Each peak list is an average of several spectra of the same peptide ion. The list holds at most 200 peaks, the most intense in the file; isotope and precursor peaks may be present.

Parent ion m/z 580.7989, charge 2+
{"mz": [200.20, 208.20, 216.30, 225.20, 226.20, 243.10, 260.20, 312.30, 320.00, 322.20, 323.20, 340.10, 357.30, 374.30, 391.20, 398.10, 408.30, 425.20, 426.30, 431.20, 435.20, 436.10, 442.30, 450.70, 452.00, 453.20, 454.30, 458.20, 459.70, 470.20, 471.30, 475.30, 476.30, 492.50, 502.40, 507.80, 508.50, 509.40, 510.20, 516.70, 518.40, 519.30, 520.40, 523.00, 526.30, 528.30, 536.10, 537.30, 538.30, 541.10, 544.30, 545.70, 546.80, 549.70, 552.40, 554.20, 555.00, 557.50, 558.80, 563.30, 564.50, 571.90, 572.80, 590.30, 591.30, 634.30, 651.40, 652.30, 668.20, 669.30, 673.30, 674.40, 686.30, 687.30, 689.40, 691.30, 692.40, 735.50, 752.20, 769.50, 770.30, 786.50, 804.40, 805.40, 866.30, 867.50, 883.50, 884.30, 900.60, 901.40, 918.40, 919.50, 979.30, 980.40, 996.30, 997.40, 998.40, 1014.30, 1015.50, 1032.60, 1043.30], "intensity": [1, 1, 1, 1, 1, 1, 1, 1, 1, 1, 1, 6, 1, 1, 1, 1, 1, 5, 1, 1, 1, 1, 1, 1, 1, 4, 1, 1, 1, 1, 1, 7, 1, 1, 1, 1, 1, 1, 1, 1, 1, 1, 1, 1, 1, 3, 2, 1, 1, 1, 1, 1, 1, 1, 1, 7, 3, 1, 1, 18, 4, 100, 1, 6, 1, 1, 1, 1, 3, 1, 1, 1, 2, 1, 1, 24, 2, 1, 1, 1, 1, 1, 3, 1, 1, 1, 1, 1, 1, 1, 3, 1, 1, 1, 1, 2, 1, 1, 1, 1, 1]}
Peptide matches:
* QNNLTDTNLK, probability 0.99
Molecular formula: C47H81N15O19 | Protein: Probable sulfite reductase [NADPH] flavoprotein component (SPCC584.01c, Q09878) | Residues: 530-539 | Taxon: Schizosaccharomyces pombe
Fragment assignments:
- b3-17, 340.10
- b4-17, 453.20
- b4-17 isotope, 454.30
- y4, 475.30
- y4 isotope, 476.30
- b5-17, 554.20
- prec-18^2+, 571.90
- y5, 590.30
- y5 isotope, 591.30
- b6-18, 668.20
- y6, 691.30
- y6 isotope, 692.40
- y7, 804.40
- y7 isotope, 805.40
- y8, 918.40
- y8 isotope, 919.50
- b9-17, 997.40
- b9-17 isotope, 998.40

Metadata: The sample was taken from Schizosaccharomyces pombe. Method used for fragmentation: CID. Fragments were measured at unit resolution, so match them within 0.5 m/z.